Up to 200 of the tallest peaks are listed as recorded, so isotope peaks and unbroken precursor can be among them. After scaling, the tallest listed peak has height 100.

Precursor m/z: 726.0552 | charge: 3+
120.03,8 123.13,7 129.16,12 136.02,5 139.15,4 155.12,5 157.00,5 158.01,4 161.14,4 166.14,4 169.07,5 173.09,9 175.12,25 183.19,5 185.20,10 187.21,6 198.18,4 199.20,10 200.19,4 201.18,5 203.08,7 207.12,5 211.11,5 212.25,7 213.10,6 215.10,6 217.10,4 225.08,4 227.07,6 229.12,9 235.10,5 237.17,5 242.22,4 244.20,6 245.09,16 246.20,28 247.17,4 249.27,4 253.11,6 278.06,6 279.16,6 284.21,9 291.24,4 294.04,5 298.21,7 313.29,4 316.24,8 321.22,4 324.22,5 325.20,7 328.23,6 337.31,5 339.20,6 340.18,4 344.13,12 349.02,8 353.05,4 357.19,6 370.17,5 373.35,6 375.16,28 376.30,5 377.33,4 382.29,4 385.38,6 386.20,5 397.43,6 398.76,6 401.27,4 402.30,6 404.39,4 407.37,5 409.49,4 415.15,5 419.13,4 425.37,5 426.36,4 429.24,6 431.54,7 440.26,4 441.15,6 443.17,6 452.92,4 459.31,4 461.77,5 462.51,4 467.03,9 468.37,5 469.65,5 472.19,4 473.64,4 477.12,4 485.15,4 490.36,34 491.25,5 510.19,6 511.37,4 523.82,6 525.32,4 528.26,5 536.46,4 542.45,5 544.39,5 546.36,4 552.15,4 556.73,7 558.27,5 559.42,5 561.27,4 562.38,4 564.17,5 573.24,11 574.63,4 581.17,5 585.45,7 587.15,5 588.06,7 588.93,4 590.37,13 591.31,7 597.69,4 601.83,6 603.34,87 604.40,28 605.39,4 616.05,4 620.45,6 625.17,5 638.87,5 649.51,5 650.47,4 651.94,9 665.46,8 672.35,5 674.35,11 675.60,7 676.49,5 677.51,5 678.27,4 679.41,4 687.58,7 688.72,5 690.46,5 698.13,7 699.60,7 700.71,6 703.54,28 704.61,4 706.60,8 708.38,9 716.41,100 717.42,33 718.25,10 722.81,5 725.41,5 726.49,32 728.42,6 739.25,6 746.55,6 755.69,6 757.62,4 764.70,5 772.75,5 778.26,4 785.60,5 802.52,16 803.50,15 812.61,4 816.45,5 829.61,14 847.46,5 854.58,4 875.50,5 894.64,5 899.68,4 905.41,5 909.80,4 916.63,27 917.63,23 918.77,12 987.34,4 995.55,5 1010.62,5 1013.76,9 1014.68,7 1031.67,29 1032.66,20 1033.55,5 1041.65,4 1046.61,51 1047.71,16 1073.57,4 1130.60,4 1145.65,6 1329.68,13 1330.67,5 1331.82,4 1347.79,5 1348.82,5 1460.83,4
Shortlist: {"KLNYALVDEVDSILIDEAR": 0.99}
Mods: none
Formula: C96H158N24O33
Precursor mass error: +0.7 ppm
Intensity explained: 41%
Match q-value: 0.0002
Stretches of unproven order: K1-L2, N3-A5, D8-E9
Explained peaks: 716.41 [y6], 603.34 [y5], 1046.61 [b9], 490.36 [y4], 717.42 [y6 isotope], 1031.67 [y9], 375.16 [y3], 604.40 [y5 isotope], 246.20 [y2], 703.54 [b6], 916.63 [y8], 175.12 [y1], 1032.66 [y9 isotope], 802.52 [b7], 1047.71 [b9 isotope], 829.61 [y7 or y15++], 1329.68 [b12-H2O], 590.37 [b5], 674.35 [b12++], 573.24 [b10++ or b5-NH3], 229.12 [y2-NH3], 665.46 [b12-H2O++], 1145.65 [b10], 491.25 [y4 isotope], 1347.79 [b12], 1330.67 [b12-H2O isotope], 376.30 [y3 isotope], 1348.82 [b12 isotope], 242.22 [b2], 1130.60 [y10], 704.61 [b6 isotope], 1460.83 [b13]

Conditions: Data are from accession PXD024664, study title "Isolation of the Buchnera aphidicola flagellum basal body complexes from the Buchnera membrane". The sample was taken from Buchnera aphidicola str. APS (Acyrthosiphon pisum). Sample conditions: strain: APS (symbiont of Acyrthosiphon pisum); material: Buchnera cells isolated from pea aphids; host: Acyrthosiphon pisum line LSR1, 4th instar. Protease used: trypsin. The data come from Orbitrap Fusion. Expect fragment mass errors of up to 0.5 m/z.